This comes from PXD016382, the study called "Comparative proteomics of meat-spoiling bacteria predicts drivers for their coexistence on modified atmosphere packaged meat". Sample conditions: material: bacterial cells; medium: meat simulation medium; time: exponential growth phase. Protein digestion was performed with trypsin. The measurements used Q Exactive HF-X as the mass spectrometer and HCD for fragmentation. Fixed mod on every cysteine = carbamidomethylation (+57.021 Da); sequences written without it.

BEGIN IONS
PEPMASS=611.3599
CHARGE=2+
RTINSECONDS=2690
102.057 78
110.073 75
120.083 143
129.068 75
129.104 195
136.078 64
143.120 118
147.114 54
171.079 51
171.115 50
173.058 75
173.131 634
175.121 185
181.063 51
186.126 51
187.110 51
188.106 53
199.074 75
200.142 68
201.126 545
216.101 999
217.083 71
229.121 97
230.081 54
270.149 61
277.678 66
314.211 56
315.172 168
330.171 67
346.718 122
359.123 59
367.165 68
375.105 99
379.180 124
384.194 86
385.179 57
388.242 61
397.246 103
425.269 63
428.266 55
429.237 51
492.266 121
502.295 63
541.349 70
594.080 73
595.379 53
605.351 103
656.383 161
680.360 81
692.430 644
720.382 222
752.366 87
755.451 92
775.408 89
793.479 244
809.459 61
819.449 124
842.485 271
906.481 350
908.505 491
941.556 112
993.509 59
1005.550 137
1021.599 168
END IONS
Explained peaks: y1 +R 175.121, y3 +IH 425.269, y5 +GI 595.379, y6 +P 692.430, y6 2+ 346.718, y7 +T 793.479, y7 2+ 397.246, y8 +D 908.505, y9 +I 1021.599, b2 +SL 201.126, b3 +I 314.211, b4 +D 429.237, y7-H2O 2+ 388.242, y9-H2O 2+ 502.295, a2 173.131, int IDT 330.171, immonium H 110.073
Matches:
1. SLIDTPGIIHR (confidence 99%)
PTMs: none
Calculated monoisotopic mass: 1220.6877 Da
Error: +14.3 ppm
Backbone bonds with an ion: 7 of 10
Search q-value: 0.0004
Source protein: Ribosome biogenesis GTPase YqeH (yqeH, A0AAW9JXT8)
Residues: 224-234
Taxon: Carnobacterium maltaromaticum
Precursor neutral mass: 1220.705 Da
Stretches of unproven order: S1-L2, G7-I8, I9-H10